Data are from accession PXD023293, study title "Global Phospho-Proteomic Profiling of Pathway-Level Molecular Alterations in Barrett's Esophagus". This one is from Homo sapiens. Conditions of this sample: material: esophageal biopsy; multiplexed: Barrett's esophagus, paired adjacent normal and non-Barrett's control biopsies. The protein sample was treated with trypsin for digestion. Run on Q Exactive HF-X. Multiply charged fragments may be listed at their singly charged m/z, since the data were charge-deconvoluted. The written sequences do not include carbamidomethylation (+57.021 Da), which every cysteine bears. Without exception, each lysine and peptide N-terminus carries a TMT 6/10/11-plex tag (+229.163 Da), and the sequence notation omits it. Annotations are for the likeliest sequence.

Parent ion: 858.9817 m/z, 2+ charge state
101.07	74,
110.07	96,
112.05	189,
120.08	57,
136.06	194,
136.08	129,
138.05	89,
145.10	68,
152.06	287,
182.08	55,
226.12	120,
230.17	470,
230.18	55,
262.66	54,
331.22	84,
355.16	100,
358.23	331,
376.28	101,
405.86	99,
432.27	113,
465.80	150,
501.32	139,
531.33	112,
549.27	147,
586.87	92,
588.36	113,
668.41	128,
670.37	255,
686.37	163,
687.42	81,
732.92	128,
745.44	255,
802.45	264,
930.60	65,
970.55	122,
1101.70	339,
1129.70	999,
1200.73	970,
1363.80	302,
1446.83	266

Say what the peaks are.
immonium Q at 101.07 | immonium Y at 136.08 | y1 at 182.08 | intact tag at 230.17 | b1 at 331.22 | b5 2+ at 501.32 | b9 2+ at 732.92 | b4 at 930.60 | a6 at 1101.70 | b6 at 1129.70 | b7 at 1200.73 | b8 at 1363.80 | b9-H2O at 1446.83

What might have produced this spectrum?
  TKLEAQAYTAY | 99%

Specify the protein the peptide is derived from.
Signal recognition particle subunit SRP68 (SRP68, Q9UHB9), residues 182 to 192.

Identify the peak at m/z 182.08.
The annotation at m/z 182.08 is y1, which stands for the last residue (Y), charge 1+.